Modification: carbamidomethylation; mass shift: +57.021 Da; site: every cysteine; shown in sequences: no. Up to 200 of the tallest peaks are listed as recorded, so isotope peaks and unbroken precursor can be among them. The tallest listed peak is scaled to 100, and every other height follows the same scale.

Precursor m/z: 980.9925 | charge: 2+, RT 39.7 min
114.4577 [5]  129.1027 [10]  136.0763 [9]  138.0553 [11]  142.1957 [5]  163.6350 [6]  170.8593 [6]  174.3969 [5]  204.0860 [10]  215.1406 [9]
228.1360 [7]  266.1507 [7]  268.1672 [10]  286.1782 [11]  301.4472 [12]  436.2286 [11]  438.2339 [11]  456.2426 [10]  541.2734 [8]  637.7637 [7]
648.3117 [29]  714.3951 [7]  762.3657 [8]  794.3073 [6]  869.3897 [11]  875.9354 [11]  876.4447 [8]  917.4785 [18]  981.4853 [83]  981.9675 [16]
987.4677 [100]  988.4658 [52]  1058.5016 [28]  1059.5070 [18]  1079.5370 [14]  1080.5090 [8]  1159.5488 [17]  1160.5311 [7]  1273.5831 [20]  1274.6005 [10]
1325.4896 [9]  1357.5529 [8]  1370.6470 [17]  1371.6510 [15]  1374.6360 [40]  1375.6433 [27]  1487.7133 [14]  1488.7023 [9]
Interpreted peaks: y3 +FNR at 436.23, y5 +PD at 648.31, y6 +N at 762.37, y8 +PQ at 987.47, y9 +A at 1058.50, y10 +T at 1159.55, y11 +N at 1273.58, y12 +T at 1374.64, y13 +L at 1487.71, b3 +LAT at 286.18, b3-H2O at 268.17, b5-H2O at 456.24, int TL at 215.14, y8 13C at 988.47, y9 13C at 1059.51, y12 13C at 1375.64
Shortlist: {"LATSTLTNTAPQNPDFNR": 0.99}
Formula: C83H133N25O30
Monoisotopic mass: 1959.9650 Da
Mass error: +2.8 ppm
Share of listed intensity explained: 52%
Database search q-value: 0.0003
Protein match: Endonuclease domain-containing 1 protein (LOC137496108, A0AB32TUK4)
Residues: 184-201
Taxon: Danio rerio
Termini: one end was not made by the enzyme
Order not fixed by the main ion series: L1-T3, S4-T5, P11-Q12, P14-D15, F16-R18

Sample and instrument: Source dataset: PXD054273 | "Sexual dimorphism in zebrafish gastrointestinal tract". The analysed material came from Danio rerio. Recorded for this sample: material: gastrointestinal tract. The sample was digested using trypsin. The mass spectrometer used was Q Exactive HF, with HCD as the fragmentation method.